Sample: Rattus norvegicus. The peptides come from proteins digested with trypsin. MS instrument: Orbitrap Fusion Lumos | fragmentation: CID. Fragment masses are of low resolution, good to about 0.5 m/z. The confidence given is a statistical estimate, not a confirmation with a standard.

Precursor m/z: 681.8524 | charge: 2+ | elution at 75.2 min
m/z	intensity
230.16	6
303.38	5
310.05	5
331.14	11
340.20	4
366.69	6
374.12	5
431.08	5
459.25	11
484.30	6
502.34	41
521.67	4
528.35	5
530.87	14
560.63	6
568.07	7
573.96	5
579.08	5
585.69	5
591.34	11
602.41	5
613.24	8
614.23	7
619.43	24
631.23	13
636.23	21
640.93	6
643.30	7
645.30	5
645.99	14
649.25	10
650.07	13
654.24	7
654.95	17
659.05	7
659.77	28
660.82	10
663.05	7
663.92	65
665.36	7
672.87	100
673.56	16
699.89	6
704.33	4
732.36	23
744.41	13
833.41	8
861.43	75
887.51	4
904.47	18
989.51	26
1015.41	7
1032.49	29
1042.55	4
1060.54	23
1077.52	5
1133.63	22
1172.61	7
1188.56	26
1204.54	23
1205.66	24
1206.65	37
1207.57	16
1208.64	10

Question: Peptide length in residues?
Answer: It contains 9 residues.

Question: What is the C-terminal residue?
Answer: Arginine, R.

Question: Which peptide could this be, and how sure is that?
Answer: (tmt)-TQC(cam)LEQAQR (prob. 99%)

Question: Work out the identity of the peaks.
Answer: 331.14: b1, 374.12: y3, 459.25: b2, 484.30: y4-H2O, 502.34: y4, 591.34: a3, 602.41: b3-NH3, 613.24: y5-H2O, 619.43: b3, 631.23: y5, 672.87: prec-H2O^2, 732.36: b4, 744.41: y6, 833.41: a5, 861.43: b5, 887.51: y7-NH3, 904.47: y7, 989.51: b6, 1015.41: y8-NH3, 1032.49: y8, 1042.55: b7-H2O, 1060.54: b7, 1188.56: b8

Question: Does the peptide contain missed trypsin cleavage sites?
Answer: None.

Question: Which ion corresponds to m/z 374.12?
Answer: The ion observed at m/z 374.12 is y3. It represents the last 3 residues (AQR), charge 1+.